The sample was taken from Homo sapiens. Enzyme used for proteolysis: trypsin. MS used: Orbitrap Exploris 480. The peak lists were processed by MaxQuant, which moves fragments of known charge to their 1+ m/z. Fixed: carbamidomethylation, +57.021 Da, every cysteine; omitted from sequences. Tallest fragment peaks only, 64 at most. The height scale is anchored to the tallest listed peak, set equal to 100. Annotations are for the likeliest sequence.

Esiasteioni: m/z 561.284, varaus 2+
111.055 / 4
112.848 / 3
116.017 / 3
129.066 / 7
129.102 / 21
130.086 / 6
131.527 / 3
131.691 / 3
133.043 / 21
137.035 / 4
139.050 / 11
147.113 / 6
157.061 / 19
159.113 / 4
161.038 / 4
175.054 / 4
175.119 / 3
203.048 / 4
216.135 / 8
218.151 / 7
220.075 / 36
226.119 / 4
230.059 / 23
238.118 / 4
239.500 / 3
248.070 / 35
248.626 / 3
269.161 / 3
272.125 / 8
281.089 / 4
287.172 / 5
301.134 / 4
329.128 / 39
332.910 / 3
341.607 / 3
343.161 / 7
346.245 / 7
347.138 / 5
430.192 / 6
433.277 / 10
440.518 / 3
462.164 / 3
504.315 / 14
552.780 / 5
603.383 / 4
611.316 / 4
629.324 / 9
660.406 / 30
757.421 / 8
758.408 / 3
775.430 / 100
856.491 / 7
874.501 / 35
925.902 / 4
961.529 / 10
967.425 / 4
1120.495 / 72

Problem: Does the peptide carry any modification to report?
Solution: Yes. What should be reported: deamidation on N4.

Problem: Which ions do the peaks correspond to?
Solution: 775.43 y8; 329.13 b3-H2O; 220.08 a2; 874.50 y9; 248.07 b2; 660.41 y7; 230.06 b2-H2O; 133.04 a1; 129.10 y1-H2O; 504.32 y5; 433.28 y4; 961.53 y10; 216.14 SK internal; 757.42 y8-H2O; 272.13 VN[Deamidated]G internal; 856.49 y9-H2O; 218.15 y2; 343.16 N[Deamidated]GVA internal; 346.25 y3; 130.09 y1-NH3; 147.11 y1; 287.17 ASK internal; 347.14 b3; 603.38 y6; 269.16 ASK-H2O internal; 462.16 b4; 758.41 y8-NH3

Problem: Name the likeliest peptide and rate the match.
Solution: CSVN[Deamidated]GVASKAK
Confidence in the match: confident

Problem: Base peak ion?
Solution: The m/z 775.430 peak is y8, meaning the last 8 residues (NGVASKAK), charge 1+.